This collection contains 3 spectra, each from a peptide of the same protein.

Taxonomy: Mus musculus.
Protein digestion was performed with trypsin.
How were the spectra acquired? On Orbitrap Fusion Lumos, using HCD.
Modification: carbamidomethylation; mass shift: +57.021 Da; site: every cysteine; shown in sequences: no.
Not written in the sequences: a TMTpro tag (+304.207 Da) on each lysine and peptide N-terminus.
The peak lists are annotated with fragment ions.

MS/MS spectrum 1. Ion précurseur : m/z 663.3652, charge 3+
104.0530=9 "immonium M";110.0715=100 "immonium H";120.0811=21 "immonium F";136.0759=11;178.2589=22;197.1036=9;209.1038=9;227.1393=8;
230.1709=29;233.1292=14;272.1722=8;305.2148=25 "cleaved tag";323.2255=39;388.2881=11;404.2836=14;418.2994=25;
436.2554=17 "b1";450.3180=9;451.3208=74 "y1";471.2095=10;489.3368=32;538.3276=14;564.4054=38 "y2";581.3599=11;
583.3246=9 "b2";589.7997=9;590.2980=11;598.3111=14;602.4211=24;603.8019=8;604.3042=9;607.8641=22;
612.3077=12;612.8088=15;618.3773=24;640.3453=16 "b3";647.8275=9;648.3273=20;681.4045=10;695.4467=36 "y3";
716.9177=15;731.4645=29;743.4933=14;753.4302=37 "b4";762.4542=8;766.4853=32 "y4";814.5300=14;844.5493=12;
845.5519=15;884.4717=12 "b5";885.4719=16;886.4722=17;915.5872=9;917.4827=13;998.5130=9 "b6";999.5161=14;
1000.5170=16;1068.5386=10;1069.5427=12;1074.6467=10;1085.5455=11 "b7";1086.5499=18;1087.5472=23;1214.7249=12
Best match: MFGLMNSHAMLK, 99%

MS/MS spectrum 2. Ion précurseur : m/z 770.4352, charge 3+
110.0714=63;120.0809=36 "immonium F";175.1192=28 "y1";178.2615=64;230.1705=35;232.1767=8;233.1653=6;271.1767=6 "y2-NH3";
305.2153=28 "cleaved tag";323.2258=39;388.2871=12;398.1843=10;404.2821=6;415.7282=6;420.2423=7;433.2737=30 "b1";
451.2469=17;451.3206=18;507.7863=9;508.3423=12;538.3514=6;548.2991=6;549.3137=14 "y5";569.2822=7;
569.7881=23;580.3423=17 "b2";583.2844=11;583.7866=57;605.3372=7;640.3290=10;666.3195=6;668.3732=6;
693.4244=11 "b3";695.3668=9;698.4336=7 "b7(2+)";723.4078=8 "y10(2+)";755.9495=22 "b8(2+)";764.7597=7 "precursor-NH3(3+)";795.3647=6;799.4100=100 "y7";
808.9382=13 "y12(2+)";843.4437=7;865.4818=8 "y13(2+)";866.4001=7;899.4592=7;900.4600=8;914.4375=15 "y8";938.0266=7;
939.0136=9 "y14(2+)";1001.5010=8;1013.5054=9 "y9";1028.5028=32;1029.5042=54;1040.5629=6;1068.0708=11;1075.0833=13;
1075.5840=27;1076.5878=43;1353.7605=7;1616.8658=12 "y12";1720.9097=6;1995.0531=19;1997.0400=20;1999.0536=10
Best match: QFLGNKVDSYGGFLR, 99%

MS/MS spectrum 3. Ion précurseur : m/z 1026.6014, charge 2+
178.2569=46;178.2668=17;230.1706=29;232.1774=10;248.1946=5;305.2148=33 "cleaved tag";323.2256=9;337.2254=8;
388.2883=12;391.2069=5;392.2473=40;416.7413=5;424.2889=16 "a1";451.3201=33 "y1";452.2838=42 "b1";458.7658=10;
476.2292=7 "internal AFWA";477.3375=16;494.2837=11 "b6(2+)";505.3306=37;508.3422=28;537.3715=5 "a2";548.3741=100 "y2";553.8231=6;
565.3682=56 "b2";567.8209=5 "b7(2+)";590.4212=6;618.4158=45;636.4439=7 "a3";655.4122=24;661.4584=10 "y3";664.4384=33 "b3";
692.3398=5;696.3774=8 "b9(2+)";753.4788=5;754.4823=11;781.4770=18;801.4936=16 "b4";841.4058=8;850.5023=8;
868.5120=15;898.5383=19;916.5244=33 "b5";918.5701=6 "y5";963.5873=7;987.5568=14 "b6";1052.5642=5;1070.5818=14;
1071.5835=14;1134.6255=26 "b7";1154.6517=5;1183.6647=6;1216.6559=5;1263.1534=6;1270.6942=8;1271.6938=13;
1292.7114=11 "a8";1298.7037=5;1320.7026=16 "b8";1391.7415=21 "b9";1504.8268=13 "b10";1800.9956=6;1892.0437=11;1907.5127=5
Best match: FLVHDAFWALPK, 99%

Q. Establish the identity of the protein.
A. Basement membrane-specific heparan sulfate proteoglycan core protein (Hspg2, Q05793).